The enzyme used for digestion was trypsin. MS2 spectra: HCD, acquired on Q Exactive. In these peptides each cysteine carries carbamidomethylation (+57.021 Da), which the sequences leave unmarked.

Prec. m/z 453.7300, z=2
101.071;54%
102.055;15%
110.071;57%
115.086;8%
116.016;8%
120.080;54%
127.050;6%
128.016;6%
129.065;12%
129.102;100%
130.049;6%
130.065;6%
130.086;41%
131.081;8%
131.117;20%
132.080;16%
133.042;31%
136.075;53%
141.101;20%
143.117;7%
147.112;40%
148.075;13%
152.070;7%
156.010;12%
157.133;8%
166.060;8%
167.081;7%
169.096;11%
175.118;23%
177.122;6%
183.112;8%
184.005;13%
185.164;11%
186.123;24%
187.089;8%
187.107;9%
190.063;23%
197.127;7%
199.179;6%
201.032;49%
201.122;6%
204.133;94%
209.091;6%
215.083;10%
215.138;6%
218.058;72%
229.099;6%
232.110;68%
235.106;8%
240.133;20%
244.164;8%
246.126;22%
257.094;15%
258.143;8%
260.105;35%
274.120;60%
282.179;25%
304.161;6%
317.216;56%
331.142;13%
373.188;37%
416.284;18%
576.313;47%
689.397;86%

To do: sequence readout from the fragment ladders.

A neutral mass of 905.445 Da follows from the precursor at m/z 453.7300 with charge 2+.

The y ladder begins at 19.018 (water plus a proton) and is read from the C-terminus:
y1 147.112: +128.094 = K
y2 204.133: +57.021 = G
y3 317.216: +113.083 = L/I
y4 416.284: +99.068 = V
y5 576.313: +160.029 = C(+57.02)
y6 689.397: +113.084 = L/I
Spacing between the final y ion and MH+: 217.06 = a gap (could be C(+57.02) + G, in either order)

Start at 1.007 (a proton) and follow the b series from the N-terminus:
b2 218.058: +217.051 = a gap (could be C(+57.02) + G, in either order)
b3 331.142: +113.084 = L/I

These singly charged ions give only part of the sequence: [217.051 Da]LCVLGK. Leu and Ile weigh the same, so both are written L.

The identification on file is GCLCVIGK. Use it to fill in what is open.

217.051: GC[+57.0215], 217.052 by calculation
Its calculated mass is 905.446 Da, and the precursor gives 905.445.

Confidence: very strong
Peak labels: 129.10 is y1-18 | 130.09 is y1-17 | 133.04 is imm(C(cam)) | 147.11 is y1 | 186.12 is y2-18 | 187.11 is y2-17 | 190.06 is a2 | 204.13 is y2 | 218.06 is b2 | 317.22 is y3 | 331.14 is b3 | 373.19 is internal LCV | 416.28 is y4 | 576.31 is y5 | 689.40 is y6